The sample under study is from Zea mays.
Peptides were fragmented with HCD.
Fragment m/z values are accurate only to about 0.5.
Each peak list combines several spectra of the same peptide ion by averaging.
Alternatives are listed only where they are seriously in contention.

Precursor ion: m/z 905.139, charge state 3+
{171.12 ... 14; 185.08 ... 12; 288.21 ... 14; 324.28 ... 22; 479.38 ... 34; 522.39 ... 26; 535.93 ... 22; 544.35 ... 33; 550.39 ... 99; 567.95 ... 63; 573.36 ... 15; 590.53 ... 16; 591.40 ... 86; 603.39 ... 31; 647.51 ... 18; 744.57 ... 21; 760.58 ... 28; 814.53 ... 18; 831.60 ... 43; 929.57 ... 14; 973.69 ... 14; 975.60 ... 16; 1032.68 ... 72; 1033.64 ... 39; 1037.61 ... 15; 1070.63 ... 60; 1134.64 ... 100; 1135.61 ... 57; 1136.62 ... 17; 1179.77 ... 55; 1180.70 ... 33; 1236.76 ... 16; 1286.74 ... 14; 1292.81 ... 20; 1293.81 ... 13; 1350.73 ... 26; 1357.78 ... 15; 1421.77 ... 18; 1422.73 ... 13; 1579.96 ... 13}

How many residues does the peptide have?
It has 26 residues.

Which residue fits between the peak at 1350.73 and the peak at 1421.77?
Observed difference: 71.04. Matching residue: alanine (A). Residue mass: 71.04.

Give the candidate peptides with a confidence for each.
HVSLLPIASGGFLADTPGFNQPSLM(+15.99)K 99%

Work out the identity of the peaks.
y5 591.40; y9 1037.61; y10 1134.64; y10 2+ 567.95; y12 1350.73; y13 1421.77; b3 324.28; b5 550.39; b6 647.51; b7 760.58; b8 831.60; b10 975.60; b11 1032.68; b12 1179.77; b12 2+ 590.53; b13 1292.81; b16 1579.96; y5-H2O 573.36; b8-NH3 814.53; a5 522.39; b11 isotope 1033.64; y10 isotope 1135.61; b12 isotope 1180.70; b13 isotope 1293.81; y13 isotope 1422.73

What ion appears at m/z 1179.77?
The ion b12 accounts for m/z 1179.77: the first 12 residues (HVSLLPIASGGF), charge 1+.

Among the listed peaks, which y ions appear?
y5, y9, y10, y12 and y13.